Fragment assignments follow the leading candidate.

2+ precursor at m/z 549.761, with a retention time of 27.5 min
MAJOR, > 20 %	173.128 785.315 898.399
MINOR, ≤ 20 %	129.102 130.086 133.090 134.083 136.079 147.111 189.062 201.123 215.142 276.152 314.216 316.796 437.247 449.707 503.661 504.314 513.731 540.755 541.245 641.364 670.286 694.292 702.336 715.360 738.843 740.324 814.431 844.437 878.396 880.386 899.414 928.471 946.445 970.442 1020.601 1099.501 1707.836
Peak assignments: 147.111 is y1 +K | 541.245 is y4 +C[+57.0215]FS | 670.286 is y5 +E | 785.315 is y6 +D | 898.399 is y7 +I | 449.707 is y7²⁺ | 201.123 is b2 +SI | 129.102 is y1-H2O | 130.086 is y1-NH3 | 880.386 is y7-H2O | 173.128 is a2 | 540.755 is parent-H2O²⁺
Peptide: SIIDEC[+57.0215]FSK
Probability correct: 99%
Explained intensity: 76%
Bond coverage: 5 of 8
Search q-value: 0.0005
Source protein: 3-hydroxyisobutyryl-CoA hydrolase (CEY00_Acc26023, A0A2R6PQD5)
Position in protein: 235-243
Protein's organism: Actinidia chinensis
Measured neutral mass: 1097.507 Da

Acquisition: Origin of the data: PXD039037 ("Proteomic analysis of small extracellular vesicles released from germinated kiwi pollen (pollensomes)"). Sample from Actinidia chinensis. Proteolytic enzyme: trypsin. Instrument of acquisition: TripleTOF 6600.